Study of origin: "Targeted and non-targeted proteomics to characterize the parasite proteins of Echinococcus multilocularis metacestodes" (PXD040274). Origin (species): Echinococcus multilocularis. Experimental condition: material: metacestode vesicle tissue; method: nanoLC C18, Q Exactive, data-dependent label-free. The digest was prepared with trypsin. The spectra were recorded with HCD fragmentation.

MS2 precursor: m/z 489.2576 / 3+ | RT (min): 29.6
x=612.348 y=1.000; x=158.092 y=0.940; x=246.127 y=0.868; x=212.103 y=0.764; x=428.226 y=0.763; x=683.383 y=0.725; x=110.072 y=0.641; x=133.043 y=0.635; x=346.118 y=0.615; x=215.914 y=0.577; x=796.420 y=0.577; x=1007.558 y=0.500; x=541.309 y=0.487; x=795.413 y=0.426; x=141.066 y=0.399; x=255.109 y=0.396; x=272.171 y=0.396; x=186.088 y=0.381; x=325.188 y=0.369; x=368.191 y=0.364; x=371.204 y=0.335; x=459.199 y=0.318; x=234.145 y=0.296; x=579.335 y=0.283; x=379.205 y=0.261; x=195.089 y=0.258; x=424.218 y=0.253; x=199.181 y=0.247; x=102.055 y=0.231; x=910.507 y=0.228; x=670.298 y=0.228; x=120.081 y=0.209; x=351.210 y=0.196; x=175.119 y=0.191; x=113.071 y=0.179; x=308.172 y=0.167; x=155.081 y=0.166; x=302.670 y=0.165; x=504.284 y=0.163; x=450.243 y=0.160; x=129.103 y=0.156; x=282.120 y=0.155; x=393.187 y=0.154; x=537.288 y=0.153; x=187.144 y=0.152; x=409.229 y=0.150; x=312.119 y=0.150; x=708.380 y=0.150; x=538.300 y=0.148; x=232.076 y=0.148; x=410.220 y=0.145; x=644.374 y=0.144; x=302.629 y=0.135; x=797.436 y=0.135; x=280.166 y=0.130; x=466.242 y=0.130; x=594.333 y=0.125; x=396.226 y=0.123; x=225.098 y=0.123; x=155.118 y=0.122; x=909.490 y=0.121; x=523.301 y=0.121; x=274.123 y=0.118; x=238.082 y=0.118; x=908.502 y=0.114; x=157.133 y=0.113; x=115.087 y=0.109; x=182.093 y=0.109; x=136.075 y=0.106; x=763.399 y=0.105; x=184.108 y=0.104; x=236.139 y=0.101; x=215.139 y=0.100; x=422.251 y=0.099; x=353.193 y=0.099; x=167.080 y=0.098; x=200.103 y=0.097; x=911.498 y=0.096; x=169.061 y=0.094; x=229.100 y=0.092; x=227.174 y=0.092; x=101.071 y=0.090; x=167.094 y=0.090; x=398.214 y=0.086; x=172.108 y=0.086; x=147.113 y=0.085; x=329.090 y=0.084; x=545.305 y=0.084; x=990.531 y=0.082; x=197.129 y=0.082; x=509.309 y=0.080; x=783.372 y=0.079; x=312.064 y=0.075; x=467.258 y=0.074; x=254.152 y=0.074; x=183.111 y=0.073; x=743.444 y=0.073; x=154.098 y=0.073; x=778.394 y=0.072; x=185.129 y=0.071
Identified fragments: imm H 110.07; y1-H2O 129.10; imm C(cam) 133.04; y1 147.11; a2 158.09; b2-NH3 169.06; b2 186.09; y2 234.15; internal GHS 282.12; internal LGH 308.17; internal LPN 325.19; b3-NH3 329.09; b3 346.12; y3-H2O 353.19; y3 371.20; internal PNLA 396.23; y4 428.23; b4 459.20; internal PNLAA 467.26; y10++ 504.28; y5-H2O 523.30; y5 541.31; y6-H2O 594.33; y6 612.35; b6 670.30; y7 683.38; y9 910.51; y10-NH3 990.53; y10 1007.56
Call: NAC(+57.02)LPNLAALGHSK (0.99)
Mass error: +0.2 ppm | Share of listed intensity explained: 44% | Bonds covered: 12 of 13 | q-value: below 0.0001 | Neutral mass: 1464.751 Da